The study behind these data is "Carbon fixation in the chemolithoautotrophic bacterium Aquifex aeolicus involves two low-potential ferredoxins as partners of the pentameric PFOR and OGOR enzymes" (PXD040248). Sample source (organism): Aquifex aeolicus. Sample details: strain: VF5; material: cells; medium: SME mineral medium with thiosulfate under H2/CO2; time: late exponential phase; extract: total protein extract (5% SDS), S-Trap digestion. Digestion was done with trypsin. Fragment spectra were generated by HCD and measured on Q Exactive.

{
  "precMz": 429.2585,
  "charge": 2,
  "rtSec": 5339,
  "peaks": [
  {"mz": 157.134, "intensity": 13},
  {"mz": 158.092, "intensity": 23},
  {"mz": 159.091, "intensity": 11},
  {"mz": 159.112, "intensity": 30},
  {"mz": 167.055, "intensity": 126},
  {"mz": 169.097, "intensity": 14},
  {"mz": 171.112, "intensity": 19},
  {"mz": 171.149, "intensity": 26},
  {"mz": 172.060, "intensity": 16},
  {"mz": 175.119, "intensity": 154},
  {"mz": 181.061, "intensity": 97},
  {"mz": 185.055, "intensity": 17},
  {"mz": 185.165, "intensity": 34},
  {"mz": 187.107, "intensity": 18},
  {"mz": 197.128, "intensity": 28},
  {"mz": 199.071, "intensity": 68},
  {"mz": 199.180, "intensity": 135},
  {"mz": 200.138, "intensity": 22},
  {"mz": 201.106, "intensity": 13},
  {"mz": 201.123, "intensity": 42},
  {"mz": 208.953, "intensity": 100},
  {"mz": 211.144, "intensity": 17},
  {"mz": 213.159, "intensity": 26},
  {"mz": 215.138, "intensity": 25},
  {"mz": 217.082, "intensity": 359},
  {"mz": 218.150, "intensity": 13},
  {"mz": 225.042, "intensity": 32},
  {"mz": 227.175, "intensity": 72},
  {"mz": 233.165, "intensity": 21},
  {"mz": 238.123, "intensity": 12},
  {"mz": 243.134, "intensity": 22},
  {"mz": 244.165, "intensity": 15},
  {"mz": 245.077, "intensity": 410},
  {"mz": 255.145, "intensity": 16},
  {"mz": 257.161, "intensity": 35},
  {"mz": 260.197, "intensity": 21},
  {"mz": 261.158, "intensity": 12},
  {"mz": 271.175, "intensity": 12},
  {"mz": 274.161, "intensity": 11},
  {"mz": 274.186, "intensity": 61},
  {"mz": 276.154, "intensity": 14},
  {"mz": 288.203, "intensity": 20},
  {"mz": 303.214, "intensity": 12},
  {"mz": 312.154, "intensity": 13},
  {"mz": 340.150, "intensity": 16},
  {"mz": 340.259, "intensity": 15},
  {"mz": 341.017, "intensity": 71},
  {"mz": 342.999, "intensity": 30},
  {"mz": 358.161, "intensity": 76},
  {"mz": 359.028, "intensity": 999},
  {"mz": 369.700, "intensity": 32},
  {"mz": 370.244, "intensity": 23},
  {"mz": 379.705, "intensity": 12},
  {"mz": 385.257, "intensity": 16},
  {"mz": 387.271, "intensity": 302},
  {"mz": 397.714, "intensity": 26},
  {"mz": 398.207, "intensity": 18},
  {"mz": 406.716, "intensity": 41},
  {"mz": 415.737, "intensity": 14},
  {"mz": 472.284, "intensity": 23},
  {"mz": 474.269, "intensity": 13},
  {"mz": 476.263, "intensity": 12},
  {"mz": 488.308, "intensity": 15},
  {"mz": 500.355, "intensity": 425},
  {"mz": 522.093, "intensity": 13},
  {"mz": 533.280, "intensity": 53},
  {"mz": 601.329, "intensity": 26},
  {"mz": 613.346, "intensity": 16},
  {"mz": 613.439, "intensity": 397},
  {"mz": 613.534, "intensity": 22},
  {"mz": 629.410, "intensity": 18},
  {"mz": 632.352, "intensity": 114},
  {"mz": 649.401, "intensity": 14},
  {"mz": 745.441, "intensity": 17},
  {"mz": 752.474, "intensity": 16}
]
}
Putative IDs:
* DELILVR, probability 0.99
Formula: C38H68N10O12; Theoretical neutral mass: 856.5018 Da; Precursor mass error: +0.7 ppm; Matched intensity: 51%; From protein: DNA-directed RNA polymerase subunit beta' (rpoC, O67763); Position in protein: 1322-1328; Species: Aquifex aeolicus
Labelled peaks: y1 at 175.119; y2 at 274.186; y3 at 387.271; y4 at 500.355; y5 at 613.439; b2 at 245.077; b3 at 358.161; y1-NH3 at 158.092; y2-NH3 at 257.161; y3-NH3 at 370.244; b3-H2O at 340.150; a2 at 217.082; internal-LV-CO at 185.165; internal-LI-CO at 199.180; internal-LV at 213.159; internal-EL-CO at 215.138; internal-LI at 227.175; internal-EL at 243.134; internal-LIL at 340.259